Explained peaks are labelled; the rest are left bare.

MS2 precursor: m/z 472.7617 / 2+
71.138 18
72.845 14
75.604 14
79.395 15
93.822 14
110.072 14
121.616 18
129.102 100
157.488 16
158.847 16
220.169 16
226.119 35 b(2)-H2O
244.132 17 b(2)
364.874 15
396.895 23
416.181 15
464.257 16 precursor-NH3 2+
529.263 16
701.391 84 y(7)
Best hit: DKGSTIPAR
Estimated confidence: tentative, 60%

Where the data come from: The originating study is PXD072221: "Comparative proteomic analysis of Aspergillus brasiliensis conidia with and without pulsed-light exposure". Source organism: Aspergillus brasiliensis CBS 101740. Experimental condition: strain: CBS 101740; material: conidia; treatment: untreated control; dose: 0 J/cm2. enzyme=trypsin. Tandem mass spectra were obtained on Q Exactive HF.